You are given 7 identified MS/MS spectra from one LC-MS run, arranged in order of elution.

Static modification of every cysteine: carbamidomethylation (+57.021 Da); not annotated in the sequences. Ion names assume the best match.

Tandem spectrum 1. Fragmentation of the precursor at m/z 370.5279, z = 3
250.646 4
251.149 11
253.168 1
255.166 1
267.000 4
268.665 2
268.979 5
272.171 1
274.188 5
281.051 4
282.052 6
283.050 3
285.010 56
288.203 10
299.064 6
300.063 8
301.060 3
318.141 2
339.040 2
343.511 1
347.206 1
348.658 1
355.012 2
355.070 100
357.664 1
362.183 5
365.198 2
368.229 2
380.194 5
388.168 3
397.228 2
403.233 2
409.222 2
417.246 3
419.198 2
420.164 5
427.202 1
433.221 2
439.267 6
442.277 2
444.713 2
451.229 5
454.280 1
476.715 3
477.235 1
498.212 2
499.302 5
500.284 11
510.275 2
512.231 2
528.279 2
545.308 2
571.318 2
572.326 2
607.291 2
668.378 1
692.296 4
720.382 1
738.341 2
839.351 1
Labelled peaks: 288.203 [y(2)] | 417.246 [y(3)] | 545.308 [y(4)] | 251.149 [b(2)] | 380.194 [b(3)] | 451.229 [b(4)] | 528.279 [y(4)-17] | 362.183 [b(3)-18] | 433.221 [b(4)-18]
Rank 1: HLEANQELR
Match confidence: 0.90
Likely co-fragmented peptide: AKAPAPAPEVR, 3+, precursor 369.55. Ions: 274.188 [y(2)] | 368.229 [b(4)] | 403.233 [y(3)] | 439.267 [b(5)] | 500.284 [y(4)] | 571.318 [y(5)] | 668.378 [y(6)]

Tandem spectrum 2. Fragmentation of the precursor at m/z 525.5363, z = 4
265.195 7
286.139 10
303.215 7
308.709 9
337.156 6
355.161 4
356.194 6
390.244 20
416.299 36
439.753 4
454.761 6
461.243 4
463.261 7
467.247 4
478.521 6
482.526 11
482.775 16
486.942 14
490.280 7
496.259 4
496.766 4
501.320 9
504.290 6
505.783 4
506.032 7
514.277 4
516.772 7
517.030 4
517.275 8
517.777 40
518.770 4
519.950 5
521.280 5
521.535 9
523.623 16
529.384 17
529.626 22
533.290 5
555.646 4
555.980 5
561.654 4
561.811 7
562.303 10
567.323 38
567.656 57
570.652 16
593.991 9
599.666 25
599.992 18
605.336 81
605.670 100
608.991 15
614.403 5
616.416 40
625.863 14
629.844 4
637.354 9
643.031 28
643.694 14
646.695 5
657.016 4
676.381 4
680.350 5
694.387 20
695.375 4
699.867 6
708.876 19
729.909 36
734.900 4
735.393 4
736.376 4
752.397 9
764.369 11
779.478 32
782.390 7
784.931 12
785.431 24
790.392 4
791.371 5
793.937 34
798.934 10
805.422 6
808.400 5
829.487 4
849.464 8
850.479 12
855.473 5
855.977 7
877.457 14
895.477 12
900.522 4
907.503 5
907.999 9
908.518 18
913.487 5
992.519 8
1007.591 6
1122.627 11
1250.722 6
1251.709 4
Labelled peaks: 303.215 [y(2)] | 416.299 [y(3)] | 529.384 [y(4)] | 265.195 [y(4)^2+] | 616.416 [y(5)] | 308.709 [y(5)^2+] | 779.478 [y(6)] | 390.244 [y(6)^2+] | 908.518 [y(7)] | 454.761 [y(7)^2+] | 1007.591 [y(8)] | 1122.627 [y(9)] | 561.811 [y(9)^2+] | 1250.722 [y(10)] | 625.863 [y(10)^2+] | 694.387 [y(11)^2+] | 463.261 [y(11)^3+] | 729.909 [y(12)^2+] | 486.942 [y(12)^3+] | 793.937 [y(13)^2+] | 529.626 [y(13)^3+] | 850.479 [y(14)^2+] | 567.323 [y(14)^3+] | 907.503 [y(15)^2+] | 605.336 [y(15)^3+] | 643.031 [y(16)^3+] | 482.526 [y(16)^4+] | 286.139 [b(3)] | 784.931 [y(13)-18^2+] | 785.431 [y(13)-17^2+] | 521.280 [p-17^4+] | 356.194 [internal NIQ] | 482.775 [y(16)^4+ 13C] | 521.535 [p-17^4+ 13C] | 567.656 [y(14)^3+ 13C] | 605.670 [y(15)^3+ 13C] | 907.999 [y(15)^2+ 13C]
Rank 1: GDINIQAHKDVEYSIIKR
Match confidence: 0.99
Likely co-fragmented peptide: RLYEMALR, 2+, precursor 526.29. Ions: 490.280 [y(4)] | 562.303 [b(4)] | 782.390 [y(6)] | 877.457 [b(7)] | 895.477 [y(7)]

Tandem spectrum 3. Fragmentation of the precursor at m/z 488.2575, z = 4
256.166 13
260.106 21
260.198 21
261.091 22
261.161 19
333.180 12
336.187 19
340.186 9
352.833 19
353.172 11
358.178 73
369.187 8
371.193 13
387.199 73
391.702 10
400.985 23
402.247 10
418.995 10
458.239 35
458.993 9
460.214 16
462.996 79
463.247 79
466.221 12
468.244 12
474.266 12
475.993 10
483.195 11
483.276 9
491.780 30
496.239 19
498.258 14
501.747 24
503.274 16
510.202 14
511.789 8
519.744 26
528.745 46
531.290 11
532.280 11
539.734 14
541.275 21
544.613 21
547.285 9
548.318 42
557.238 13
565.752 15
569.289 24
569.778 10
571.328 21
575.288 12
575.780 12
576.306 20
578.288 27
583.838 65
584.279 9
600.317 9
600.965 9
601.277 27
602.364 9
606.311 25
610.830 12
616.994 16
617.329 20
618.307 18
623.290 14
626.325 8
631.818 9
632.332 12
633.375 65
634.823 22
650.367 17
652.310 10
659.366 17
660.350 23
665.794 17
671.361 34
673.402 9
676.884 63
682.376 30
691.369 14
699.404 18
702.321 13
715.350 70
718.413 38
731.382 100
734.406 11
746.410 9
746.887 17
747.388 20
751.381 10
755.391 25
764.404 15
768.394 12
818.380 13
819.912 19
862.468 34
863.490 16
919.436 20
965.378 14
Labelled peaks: 333.180 [y(3)] | 496.239 [y(4)] | 818.380 [y(7)] | 919.436 [y(8)] | 460.214 [y(8)^2+] | 528.745 [y(9)^2+] | 352.833 [y(9)^3+] | 578.288 [y(10)^2+] | 634.823 [y(11)^2+] | 691.369 [y(12)^2+] | 755.391 [y(13)^2+] | 819.912 [y(14)^2+] | 616.994 [y(16)^3+] | 462.996 [y(16)^4+] | 569.289 [b(5)] | 682.376 [b(6)] | 659.366 [b(12)^2+] | 519.744 [y(9)-18^2+] | 569.778 [y(10)-17^2+] | 746.887 [y(13)-17^2+] | 650.367 [b(12)-18^2+] | 463.247 [y(16)^4+ 13C] | 617.329 [y(16)^3+ 13C] | 747.388 [y(13)-17^2+ 13C]
Rank 1: TPLEQILVHTGQHYDAK
Match confidence: 0.99

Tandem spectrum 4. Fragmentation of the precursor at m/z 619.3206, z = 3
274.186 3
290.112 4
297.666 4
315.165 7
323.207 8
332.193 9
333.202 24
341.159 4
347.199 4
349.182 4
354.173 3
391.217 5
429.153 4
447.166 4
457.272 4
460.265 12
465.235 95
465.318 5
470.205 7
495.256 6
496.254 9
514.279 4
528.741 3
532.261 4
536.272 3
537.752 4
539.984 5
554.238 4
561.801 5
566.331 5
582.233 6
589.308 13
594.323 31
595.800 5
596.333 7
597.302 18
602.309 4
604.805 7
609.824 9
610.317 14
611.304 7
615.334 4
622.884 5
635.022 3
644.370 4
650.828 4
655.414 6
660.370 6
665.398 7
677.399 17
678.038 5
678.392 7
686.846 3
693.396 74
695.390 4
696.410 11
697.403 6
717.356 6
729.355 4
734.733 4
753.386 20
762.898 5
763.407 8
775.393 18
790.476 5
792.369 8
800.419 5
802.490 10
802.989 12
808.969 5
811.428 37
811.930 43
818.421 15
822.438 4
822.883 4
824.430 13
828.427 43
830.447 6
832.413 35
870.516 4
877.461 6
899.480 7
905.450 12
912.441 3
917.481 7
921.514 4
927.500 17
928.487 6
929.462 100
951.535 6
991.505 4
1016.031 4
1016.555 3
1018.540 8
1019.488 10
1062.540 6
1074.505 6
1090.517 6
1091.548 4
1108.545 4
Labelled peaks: 274.186 [y(2)] | 460.265 [y(3)] | 589.308 [y(4)] | 775.393 [y(5)] | 832.413 [y(6)] | 929.462 [y(7)] | 465.235 [y(7)^2+] | 762.898 [y(13)^2+] | 811.428 [y(14)^2+] | 729.355 [b(7)] | 828.427 [b(8)] | 927.500 [b(9)] | 912.441 [y(7)-17] | 597.302 [b(6)-17] | 323.207 [internal PPK] | 341.159 [internal PGW] | 470.205 [internal PGWE] | 495.256 [internal PPKGD] | 594.323 [internal PPKGDV] | 763.407 [y(13)^2+ 13C] | 811.930 [y(14)^2+ 13C]
Rank 1: AYPPKGDVVPGWEWVR
Match confidence: 0.99
Likely co-fragmented peptide: SIQDKPFTIAGVTFSSR, 3+, precursor 618.66. Ions: 349.182 [y(3)] | 496.254 [y(4)] | 753.386 [y(7)] | 824.430 [y(8)]

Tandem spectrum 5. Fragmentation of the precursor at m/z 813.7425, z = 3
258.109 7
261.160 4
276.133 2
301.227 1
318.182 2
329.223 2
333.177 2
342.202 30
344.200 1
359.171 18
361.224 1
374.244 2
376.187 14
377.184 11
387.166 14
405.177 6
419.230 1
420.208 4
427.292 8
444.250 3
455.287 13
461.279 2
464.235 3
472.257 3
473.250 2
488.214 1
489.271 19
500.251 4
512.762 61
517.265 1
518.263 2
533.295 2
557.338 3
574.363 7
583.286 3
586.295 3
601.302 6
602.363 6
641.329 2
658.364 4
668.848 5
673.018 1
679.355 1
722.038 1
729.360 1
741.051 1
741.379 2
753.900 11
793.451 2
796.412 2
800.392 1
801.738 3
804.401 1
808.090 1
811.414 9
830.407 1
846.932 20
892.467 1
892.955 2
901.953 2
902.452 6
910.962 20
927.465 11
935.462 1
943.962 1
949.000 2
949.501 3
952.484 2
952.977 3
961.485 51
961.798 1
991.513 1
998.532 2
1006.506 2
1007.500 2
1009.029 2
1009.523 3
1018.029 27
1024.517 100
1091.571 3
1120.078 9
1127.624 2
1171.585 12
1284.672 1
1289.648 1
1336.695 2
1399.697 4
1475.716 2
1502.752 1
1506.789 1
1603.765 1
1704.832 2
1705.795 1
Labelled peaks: 333.177 [y(3)] | 420.208 [y(4)] | 533.295 [y(5)] | 793.451 [y(7)] | 1336.695 [y(12)] | 668.848 [y(12)^2+] | 1506.789 [y(14)] | 753.900 [y(14)^2+] | 811.414 [y(15)^2+] | 846.932 [y(16)^2+] | 910.962 [y(17)^2+] | 961.485 [y(18)^2+] | 1018.029 [y(19)^2+] | 1091.571 [y(20)^2+] | 1120.078 [y(21)^2+] | 258.109 [b(3)] | 405.177 [b(4)] | 518.263 [b(5)] | 901.953 [y(17)-18^2+] | 902.452 [y(17)-17^2+] | 952.484 [y(18)-18^2+] | 952.977 [y(18)-17^2+] | 1009.029 [y(19)-18^2+] | 1009.523 [y(19)-17^2+] | 387.166 [b(4)-18] | 500.251 [b(5)-18] | 601.302 [b(6)-18] | 729.360 [b(7)-18] | 800.392 [b(8)-18] | 377.184 [a(4)] | 276.133 [internal AGF] | 318.182 [internal GFL] | 374.244 [internal FLL] | 376.187 [internal DFL] | 419.230 [internal GFLT] | 461.279 [internal FLLS] | 489.271 [internal DFLL]
Rank 1: EAGFLTQADGISANRDFLLSDAK
Match confidence: 0.99
Likely co-fragmented peptide: LIDLFPPGDQQQVR, 2+, precursor 813.44. Ions: 342.202 [b(3)] | 455.287 [b(4)] | 658.364 [y(5)] | 830.407 [y(7)] | 927.465 [y(8)] | 1024.517 [y(9)] | 1171.585 [y(10)] | 1284.672 [y(11)] | 1399.697 [y(12)]

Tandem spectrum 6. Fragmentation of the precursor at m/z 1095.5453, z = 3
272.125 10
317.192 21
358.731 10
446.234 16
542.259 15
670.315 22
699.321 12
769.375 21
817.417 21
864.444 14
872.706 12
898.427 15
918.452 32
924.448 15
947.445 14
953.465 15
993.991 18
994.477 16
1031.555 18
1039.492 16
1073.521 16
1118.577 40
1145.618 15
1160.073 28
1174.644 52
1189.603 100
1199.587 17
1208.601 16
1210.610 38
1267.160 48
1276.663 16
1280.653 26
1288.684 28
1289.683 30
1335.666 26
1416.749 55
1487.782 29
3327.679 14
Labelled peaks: 317.192 [y(3)] | 446.234 [y(4)] | 817.417 [y(7)] | 918.452 [y(8)] | 1031.555 [y(9)] | 1118.577 [y(10)] | 1189.603 [y(11)] | 1288.684 [y(12)] | 1416.749 [y(13)] | 1487.782 [y(14)] | 993.991 [y(20)^2+] | 542.259 [b(6)] | 670.315 [b(7)] | 769.375 [b(8)] | 898.427 [b(9)] | 1199.587 [b(12)] | 1280.653 [b(13)-18] | 272.125 [internal AEA] | 1289.683 [y(12) 13C]
Rank 1: AAQAEAQVESLTVGQGGAEAQVASLTEELEAAR
Match confidence: 0.99

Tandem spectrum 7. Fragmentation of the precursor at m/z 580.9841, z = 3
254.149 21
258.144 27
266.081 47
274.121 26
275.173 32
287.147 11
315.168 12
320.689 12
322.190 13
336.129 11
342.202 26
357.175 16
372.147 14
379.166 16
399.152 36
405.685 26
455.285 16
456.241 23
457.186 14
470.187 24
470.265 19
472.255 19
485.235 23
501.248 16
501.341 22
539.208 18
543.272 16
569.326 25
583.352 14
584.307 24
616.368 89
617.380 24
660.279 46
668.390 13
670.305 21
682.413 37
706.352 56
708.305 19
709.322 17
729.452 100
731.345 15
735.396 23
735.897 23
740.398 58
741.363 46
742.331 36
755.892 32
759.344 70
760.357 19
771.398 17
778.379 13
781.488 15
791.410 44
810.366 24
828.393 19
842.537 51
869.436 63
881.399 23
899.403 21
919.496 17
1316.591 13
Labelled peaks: 275.173 [y(2)] | 501.341 [y(4)] | 616.368 [y(5)] | 729.452 [y(6)] | 842.537 [y(7)] | 735.396 [y(14)^2+] | 670.305 [b(7)] | 899.403 [b(10)] | 258.144 [y(2)-17] | 254.149 [b(3)-18] | 810.366 [b(9)-18] | 881.399 [b(10)-18] | 342.202 [internal LLD] | 399.152 [internal PEGD] | 455.285 [internal LLDL] | 470.187 [internal PEGDA] | 470.265 [internal DLIQ] | 735.897 [y(14)^2+ 13C]
Rank 1: ISAPEGDASALLDLIQK
Match confidence: 0.90
Likely co-fragmented peptide: CQSVANVIEGVVLEHS, 3+, precursor 580.96. Ions: 485.235 [y(4)] | 584.307 [y(5)] | 660.279 [b(6)] | 740.398 [y(7)] | 759.344 [b(7)] | 869.436 [y(8)]

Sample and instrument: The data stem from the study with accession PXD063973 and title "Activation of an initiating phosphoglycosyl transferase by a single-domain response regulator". Sample origin: Myxococcus xanthus DK 1622. The study asks how the phosphorylated single-domain response regulator EpsW activates exopolysaccharide biosynthesis in Myxococcus xanthus. It compares whole-cell proteomes of an epsW deletion mutant and wild type, and uses MiniTurbo proximity labelling (mTurbo-EpsW versus an sfGFP-mTurbo control) in wild type, difE and difD difG mutant backgrounds to find EpsW interaction partners. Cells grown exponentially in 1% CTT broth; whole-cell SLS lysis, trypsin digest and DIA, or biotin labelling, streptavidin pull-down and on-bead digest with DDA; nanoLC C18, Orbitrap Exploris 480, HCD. Recorded for this sample: strain: DK1622 background; material: cells. Protease: trypsin. The instrument in this experiment was Orbitrap Exploris 480; ions were fragmented by HCD.